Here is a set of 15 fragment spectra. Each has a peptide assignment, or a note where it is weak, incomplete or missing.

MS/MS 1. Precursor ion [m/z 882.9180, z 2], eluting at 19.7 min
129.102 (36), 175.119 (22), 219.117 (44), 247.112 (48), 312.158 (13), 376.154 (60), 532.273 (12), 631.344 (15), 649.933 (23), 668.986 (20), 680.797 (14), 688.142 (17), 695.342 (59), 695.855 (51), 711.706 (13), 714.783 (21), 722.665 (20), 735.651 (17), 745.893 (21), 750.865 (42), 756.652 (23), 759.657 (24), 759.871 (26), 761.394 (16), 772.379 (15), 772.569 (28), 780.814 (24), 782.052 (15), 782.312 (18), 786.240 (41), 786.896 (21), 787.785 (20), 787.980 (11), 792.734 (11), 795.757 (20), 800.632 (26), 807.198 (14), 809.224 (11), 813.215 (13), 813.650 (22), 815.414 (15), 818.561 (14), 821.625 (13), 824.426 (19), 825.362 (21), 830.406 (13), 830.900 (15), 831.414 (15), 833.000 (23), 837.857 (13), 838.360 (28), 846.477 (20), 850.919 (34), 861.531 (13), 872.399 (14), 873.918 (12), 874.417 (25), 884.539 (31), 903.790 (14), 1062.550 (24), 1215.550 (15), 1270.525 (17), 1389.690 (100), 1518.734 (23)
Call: M(+15.99)VEPTESESKVELDR
How sure: 0.99
Alternative assignments: n/a
Peak labels: y1+ = 175.12, a2+ = 219.12, b2+ = 247.11, b3-CH4SO+ = 312.16, b3+ = 376.15, y4+ = 532.27, y5+ = 631.34, y12++ = 695.34, y13-H2O++ = 750.87, y13++ = 759.87, y7+ = 846.48, precursor-CH4SO++ = 850.92, precursor-H2O++ = 873.92, precursor-NH3++ = 874.42, y9+ = 1062.55, b11-H2O+ = 1215.55, y12+ = 1389.69, y13+ = 1518.73

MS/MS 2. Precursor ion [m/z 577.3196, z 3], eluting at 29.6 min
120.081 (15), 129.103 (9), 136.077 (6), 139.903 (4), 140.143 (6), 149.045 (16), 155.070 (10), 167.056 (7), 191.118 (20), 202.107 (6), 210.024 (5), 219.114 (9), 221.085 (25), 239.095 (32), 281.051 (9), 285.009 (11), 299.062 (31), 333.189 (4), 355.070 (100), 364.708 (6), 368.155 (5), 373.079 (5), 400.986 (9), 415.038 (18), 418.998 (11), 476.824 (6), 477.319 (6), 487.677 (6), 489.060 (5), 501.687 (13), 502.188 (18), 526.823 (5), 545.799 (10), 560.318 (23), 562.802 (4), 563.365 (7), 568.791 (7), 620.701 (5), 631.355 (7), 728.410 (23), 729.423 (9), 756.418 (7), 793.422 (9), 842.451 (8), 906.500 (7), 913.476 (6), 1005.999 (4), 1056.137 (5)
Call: AFVEKLQANPANIASR as its M+1 isotope
How sure: 0.90
Alternative assignments: n/a
Peak labels: immonium F = 120.08, a2+ = 191.12, b2+ = 219.11, y3+ = 333.19, y7++ = 364.71, y5+ = 560.32, y6+ = 631.36, y7+ = 728.41, y8+ = 842.45

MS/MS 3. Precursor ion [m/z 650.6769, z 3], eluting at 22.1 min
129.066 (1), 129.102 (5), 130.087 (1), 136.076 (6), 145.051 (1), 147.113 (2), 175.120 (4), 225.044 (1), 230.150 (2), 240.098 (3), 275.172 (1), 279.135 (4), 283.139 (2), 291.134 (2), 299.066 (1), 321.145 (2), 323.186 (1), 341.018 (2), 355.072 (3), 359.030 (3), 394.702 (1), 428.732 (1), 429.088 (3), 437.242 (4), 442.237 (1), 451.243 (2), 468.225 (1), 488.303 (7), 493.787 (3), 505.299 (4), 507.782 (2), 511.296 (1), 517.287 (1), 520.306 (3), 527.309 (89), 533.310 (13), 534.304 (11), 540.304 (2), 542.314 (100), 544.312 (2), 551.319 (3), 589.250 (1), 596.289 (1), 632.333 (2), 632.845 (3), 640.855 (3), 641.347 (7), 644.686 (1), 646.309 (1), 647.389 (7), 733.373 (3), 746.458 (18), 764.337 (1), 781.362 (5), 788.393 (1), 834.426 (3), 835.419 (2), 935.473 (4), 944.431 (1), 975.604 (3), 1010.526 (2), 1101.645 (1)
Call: SGTRKEELLTTSEELQK as its M+1 isotope
How sure: 0.90
Alternative assignments: n/a
Peak labels: y1-H2O+ = 129.10, y1-NH3+ = 130.09, y1+ = 147.11, y2+ = 275.17, b7++ = 394.70, b8-H2O++ = 442.24, b8++ = 451.24, b9++ = 507.78, b6-H2O+ = 641.35, y6+ = 733.37, b7+ = 788.39, y7+ = 834.43, y8+ = 935.47

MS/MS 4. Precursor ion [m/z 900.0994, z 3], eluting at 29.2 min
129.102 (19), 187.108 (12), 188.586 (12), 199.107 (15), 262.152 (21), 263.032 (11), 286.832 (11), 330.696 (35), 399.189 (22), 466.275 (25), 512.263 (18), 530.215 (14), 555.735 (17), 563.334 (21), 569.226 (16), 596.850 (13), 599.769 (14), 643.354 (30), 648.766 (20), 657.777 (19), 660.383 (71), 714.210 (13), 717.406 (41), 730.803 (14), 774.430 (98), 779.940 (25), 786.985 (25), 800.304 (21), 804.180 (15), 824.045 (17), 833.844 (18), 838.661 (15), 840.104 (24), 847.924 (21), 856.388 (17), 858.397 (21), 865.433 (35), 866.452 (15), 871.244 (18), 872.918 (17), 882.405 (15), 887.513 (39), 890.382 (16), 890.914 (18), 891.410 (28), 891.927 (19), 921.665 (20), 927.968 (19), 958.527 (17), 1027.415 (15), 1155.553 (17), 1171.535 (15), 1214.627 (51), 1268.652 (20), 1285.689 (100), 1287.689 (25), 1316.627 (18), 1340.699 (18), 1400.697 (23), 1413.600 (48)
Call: RSAGTS(+79.97)TGTQTADVPTEALGGPPPPPR
How sure: 0.30
Alternative assignments: RS(+79.97)AGTSTGTQTADVPTEALGGPPPPPR - 0.30; RSAGT(+79.97)STGTQTADVPTEALGGPPPPPR - 0.10; RSAGTST(+79.97)GTQTADVPTEALGGPPPPPR - 0.05
The fragments leave the site open.
Peak labels for the leading candidate: int PT = 199.11, y6++ = 330.70, int PTEA = 399.19, y4+ = 466.28, b11-H2O++ = 555.74, y5+ = 563.33, y13++ = 643.35, b13-H2O++ = 648.77, b13++ = 657.78, y6+ = 660.38, y7+ = 717.41, y8+ = 774.43, y9+ = 887.51, b10+ = 1027.42, y23-NH3++ = 1155.55, y13-NH3+ = 1268.65, y13+ = 1285.69, b14+ = 1413.60

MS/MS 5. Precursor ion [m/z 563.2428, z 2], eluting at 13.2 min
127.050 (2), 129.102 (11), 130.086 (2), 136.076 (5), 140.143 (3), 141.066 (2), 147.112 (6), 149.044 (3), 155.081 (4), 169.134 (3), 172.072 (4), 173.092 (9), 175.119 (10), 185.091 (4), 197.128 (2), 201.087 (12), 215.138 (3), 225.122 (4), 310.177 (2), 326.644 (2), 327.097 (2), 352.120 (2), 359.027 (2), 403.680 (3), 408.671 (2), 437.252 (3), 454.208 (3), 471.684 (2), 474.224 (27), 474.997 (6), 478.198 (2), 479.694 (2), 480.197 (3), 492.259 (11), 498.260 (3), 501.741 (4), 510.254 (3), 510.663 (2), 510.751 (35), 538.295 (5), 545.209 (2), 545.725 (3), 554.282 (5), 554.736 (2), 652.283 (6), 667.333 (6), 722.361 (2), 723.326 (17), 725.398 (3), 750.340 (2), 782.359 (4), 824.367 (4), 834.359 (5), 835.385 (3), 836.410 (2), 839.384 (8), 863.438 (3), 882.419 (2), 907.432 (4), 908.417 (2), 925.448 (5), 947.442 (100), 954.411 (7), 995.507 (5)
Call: GNDGDQ(+0.98)TYVR
How sure: 0.90
Alternative assignments: n/a
Peak labels: immonium Y = 136.08, b2+ = 172.07, y1+ = 175.12, b4-NH3+ = 327.10, y3+ = 437.25, y4+ = 538.30, precursor-NH3++ = 554.74, y5+ = 667.33, y6+ = 782.36, y7+ = 839.38, y8+ = 954.41

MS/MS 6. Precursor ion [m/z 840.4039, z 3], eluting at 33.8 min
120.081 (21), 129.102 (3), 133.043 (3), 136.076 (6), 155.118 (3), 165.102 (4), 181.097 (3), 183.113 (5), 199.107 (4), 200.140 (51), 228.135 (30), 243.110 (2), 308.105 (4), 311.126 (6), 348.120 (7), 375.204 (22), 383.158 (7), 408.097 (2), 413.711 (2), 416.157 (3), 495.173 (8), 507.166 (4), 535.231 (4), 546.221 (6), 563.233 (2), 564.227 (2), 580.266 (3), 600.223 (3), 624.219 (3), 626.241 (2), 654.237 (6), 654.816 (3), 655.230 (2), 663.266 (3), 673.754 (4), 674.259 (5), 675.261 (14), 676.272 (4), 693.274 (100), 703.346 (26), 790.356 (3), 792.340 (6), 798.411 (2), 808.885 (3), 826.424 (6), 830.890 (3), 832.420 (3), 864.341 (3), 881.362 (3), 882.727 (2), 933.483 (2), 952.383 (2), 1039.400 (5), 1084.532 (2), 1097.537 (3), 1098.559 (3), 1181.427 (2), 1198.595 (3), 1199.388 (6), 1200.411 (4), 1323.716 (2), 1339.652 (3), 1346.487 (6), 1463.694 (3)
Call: no peptide assigned

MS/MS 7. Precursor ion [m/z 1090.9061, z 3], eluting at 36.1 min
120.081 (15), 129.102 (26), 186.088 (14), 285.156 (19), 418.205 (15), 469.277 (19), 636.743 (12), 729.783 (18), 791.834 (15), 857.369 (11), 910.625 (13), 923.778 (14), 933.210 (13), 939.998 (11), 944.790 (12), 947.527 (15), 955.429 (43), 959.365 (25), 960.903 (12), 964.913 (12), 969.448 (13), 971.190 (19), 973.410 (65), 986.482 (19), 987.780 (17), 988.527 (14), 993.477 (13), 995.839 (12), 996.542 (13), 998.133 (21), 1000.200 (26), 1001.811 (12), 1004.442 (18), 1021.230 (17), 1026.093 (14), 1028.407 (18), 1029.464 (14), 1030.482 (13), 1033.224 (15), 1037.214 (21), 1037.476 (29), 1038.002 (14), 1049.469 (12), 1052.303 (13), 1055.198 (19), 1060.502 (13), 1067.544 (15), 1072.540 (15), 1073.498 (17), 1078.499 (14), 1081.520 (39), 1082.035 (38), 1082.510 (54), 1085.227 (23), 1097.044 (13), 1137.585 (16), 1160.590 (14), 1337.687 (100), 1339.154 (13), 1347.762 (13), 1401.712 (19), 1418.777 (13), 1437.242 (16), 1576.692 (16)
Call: GQVLAKPGSIKPHTQFESEVYILSKDEGGR
How sure: 0.70
Alternative assignments: GQVLAKPGSIKPHTQFDSE(+14.02)VYILSKDEGGR - 0.10
Peak labels for the leading candidate: immonium F = 120.08, b2+ = 186.09, b3+ = 285.16, y4+ = 418.21, b5+ = 469.28, precursor-NH3+++ = 1085.23, y10+ = 1137.59, y20++ = 1160.59, y24++ = 1337.69, y25++ = 1401.71, y26++ = 1437.24

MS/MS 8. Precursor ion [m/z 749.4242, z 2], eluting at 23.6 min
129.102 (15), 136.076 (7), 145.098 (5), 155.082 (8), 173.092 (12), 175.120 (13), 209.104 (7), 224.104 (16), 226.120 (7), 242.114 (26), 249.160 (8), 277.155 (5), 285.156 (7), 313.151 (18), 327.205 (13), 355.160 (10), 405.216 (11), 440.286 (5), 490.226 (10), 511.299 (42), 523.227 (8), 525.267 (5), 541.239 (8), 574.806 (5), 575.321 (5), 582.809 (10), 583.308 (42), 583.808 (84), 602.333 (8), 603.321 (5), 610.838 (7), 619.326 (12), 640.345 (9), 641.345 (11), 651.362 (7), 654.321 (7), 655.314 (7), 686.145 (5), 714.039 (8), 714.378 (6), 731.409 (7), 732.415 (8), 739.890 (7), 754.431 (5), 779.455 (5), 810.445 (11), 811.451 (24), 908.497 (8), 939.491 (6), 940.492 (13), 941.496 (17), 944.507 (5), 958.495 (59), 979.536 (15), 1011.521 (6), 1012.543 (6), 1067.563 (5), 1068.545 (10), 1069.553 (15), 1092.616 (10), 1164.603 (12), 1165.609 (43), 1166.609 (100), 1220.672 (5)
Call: YLQLAEKHELPR as its M+1 isotope
How sure: 0.85
Alternative assignments: n/a
Peak labels: immonium Y = 136.08, y1+ = 175.12, a2+ = 249.16, b2+ = 277.16, b3+ = 405.22, y10-NH3++ = 602.33, y10++ = 610.84, y5+ = 651.36, y6+ = 779.46, y7+ = 908.50, y8+ = 979.54, y9+ = 1092.62, y10+ = 1220.67

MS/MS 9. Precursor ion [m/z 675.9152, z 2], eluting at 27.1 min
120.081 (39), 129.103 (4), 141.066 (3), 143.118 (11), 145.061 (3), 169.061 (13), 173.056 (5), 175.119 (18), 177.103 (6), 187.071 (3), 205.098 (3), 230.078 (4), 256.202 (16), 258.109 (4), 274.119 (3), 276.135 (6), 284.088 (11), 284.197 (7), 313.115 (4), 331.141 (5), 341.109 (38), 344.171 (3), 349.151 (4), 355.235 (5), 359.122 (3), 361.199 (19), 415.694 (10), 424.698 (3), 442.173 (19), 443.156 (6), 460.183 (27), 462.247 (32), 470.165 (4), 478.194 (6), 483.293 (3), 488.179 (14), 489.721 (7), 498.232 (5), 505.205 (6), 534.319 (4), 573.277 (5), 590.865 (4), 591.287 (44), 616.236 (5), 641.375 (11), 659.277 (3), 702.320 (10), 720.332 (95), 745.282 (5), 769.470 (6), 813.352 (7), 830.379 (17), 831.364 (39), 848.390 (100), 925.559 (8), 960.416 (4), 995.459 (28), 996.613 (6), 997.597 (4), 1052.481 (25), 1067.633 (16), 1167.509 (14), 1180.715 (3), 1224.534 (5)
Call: (+57.02)-LLAAGVKPAGLGAR
How sure: 0.35
Alternative assignments: n/a
Peak labels: a1+ = 143.12, y1+ = 175.12, a2+ = 256.20, b2+ = 284.20, b3+ = 355.24, b5+ = 483.29, y12++ = 534.32, y13++ = 590.87, y7+ = 641.38, y8+ = 769.47, y10+ = 925.56, y12+ = 1067.63, y13+ = 1180.72

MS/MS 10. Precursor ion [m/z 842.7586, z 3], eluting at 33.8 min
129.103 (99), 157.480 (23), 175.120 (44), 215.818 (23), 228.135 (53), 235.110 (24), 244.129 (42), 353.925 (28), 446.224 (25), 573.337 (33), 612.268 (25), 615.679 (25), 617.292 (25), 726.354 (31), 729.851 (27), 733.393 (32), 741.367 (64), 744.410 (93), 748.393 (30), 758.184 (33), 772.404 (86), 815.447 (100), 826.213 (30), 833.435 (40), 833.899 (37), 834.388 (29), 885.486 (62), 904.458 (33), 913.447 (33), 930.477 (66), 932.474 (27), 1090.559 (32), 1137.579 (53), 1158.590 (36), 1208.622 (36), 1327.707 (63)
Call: TDKTSLSYKDAGVDIDAGNALVDR as its M+2 isotope
How sure: 0.90
Alternative assignments: n/a
Peak labels: y1+ = 175.12, int AGV = 228.14, b4+ = 446.22, y5+ = 573.34, b14++ = 741.37, y7+ = 744.41, y8+ = 815.45, y9-NH3+ = 913.45, y9+ = 930.48, y21++ = 1090.56, y11+ = 1158.59

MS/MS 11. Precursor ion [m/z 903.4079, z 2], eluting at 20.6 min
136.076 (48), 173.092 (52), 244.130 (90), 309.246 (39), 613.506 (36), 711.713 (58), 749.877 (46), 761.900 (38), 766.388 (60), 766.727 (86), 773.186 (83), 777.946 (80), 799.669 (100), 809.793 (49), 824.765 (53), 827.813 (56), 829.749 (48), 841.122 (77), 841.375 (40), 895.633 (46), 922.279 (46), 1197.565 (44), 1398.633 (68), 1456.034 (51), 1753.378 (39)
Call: TAAYNSTDSQSGYNGLR as its M+1 isotope
How sure: 0.90
Alternative assignments: n/a
Peak labels: immonium Y = 136.08, b2+ = 173.09, b3+ = 244.13, y7+ = 766.39, y11+ = 1197.57, y13+ = 1398.63

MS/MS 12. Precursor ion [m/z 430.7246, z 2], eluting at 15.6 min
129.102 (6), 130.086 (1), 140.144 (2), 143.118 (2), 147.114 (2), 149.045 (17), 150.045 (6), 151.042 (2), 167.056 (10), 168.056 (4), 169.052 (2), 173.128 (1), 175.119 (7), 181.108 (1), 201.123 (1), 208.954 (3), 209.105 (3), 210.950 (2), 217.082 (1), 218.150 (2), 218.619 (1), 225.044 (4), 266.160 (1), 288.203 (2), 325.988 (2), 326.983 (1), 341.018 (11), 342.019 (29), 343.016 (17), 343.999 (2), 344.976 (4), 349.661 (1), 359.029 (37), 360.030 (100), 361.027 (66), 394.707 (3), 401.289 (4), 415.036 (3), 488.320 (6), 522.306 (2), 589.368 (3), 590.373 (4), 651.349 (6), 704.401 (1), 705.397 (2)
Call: AHEVTFR as its M+1 isotope
How sure: 0.60
Alternative assignments: n/a
Peak labels: y1+ = 175.12, a2+ = 181.11, b2+ = 209.11, y6++ = 394.71, y4+ = 522.31, y5+ = 651.35

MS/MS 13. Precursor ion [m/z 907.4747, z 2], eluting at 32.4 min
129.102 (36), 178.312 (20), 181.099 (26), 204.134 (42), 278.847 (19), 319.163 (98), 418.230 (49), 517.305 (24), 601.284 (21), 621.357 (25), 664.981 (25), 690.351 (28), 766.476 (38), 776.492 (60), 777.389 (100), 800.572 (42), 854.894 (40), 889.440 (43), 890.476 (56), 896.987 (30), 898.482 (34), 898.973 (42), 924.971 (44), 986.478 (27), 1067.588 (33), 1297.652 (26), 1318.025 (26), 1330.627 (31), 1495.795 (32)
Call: FNGTVEVKDGHLVVN(+0.98)GK
How sure: 0.85
Alternative assignments: n/a
Peak labels: y1-H2O+ = 129.10, y2+ = 204.13, y3+ = 319.16, y4+ = 418.23, y5+ = 517.31, b13-NH3++ = 690.35, precursor-H2O++ = 898.48, precursor-NH3++ = 898.97, y10+ = 1067.59, b12+ = 1297.65, b14+ = 1495.80

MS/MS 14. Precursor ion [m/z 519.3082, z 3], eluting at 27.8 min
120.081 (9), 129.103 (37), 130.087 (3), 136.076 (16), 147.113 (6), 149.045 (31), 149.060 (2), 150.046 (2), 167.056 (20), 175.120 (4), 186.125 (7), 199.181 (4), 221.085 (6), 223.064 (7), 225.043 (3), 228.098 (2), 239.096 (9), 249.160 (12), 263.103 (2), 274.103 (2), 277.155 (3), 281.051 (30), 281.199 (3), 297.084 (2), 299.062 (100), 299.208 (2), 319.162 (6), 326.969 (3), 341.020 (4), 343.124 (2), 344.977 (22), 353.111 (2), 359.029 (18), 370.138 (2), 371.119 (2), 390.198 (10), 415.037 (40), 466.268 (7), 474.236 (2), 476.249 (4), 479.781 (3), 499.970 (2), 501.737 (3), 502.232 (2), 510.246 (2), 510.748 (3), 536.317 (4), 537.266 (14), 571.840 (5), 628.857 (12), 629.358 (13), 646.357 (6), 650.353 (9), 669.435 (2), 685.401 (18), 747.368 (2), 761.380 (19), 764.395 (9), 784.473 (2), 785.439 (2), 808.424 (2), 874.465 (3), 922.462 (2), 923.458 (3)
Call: GKLNALSAGAEIVRR as its M+1 isotope
How sure: 0.90
Alternative assignments: n/a
Peak labels: y1+ = 175.12, b2+ = 186.13, b3-H2O+ = 281.20, b3+ = 299.21, y9++ = 479.78, y14+++ = 499.97, y10++ = 536.32, y11++ = 571.84, y12++ = 628.86, y12++ isotope = 629.36, y13++ = 685.40

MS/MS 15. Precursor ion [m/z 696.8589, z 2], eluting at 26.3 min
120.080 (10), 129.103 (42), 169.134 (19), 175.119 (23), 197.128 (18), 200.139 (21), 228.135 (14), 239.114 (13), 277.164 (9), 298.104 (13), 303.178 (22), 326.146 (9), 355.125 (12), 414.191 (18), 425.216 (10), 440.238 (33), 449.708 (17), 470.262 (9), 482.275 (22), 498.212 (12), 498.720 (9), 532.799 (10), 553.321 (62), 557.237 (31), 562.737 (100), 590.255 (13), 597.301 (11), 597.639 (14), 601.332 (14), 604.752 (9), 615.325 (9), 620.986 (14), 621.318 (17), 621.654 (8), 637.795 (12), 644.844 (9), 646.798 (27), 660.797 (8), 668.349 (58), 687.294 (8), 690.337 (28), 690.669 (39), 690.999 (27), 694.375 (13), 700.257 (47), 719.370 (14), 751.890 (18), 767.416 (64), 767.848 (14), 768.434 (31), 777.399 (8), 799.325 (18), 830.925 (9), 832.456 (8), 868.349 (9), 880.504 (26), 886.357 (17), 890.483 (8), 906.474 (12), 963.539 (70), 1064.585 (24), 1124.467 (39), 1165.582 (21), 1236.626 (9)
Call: (+57.02)-VAADFIANQTSAK
How sure: 0.40
Alternative assignments: n/a
Peak labels: immonium F = 120.08, a1+ = 129.10, a2+ = 200.14, b2+ = 228.14, y7+ = 719.37, y8+ = 832.46, y11+ = 1165.58, y12+ = 1236.63

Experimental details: The proteins had been digested by trypsin. Fragment spectra were generated by HCD and measured on LTQ Orbitrap Elite.